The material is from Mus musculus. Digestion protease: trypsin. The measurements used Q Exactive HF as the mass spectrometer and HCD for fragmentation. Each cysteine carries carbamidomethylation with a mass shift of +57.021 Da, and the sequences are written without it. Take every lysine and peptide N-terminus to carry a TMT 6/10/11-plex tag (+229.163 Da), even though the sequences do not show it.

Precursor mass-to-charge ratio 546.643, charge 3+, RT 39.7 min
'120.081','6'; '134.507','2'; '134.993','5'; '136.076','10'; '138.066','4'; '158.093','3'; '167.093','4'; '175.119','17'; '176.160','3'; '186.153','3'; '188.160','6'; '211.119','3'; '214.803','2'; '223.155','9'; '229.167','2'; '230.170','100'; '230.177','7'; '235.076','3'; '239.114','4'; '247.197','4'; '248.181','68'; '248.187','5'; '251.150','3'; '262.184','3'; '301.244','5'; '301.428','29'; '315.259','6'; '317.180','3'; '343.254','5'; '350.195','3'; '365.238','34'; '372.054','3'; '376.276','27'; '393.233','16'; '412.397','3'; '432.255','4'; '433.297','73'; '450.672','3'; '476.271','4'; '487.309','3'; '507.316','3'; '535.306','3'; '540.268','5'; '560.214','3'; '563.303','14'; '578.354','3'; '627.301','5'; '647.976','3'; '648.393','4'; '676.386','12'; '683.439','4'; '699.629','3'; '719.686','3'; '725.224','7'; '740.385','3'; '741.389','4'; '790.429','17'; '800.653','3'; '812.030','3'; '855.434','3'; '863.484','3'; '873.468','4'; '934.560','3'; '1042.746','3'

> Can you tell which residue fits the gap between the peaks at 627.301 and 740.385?
Gap of 113.084 observed, consistent with residue mass 113.084 for leucine or isoleucine (L/I).

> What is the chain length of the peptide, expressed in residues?
Residue count: 10.

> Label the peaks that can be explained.
376.276 -> y_1, 433.297 -> y_2, 683.439 -> y_4, 393.233 -> b_1, 540.268 -> b_2, 627.301 -> b_3, 740.385 -> b_4, 476.271 -> b_2-CH4SO, 563.303 -> b_3-CH4SO, 676.386 -> b_4-CH4SO, 790.429 -> b_5-CH4SO, 365.238 -> a_1, 136.076 -> imm. Y, 230.170 -> cleaved tag

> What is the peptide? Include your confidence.
YM(+15.99)SINTHLGK
Confidence: very high

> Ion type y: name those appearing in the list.
y1, y2 and y4.

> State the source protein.
Casein kinase I isoform gamma-1 (Csnk1g1, Q8BTH8), residues 217 to 226; the same sequence is also encoded elsewhere (other genes: 2).

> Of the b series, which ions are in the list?
b1, b2, b3 and b4.

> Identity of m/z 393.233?
The ion b_1 gives the peak at m/z 393.233; it corresponds to the first residue (Y), charge 1+.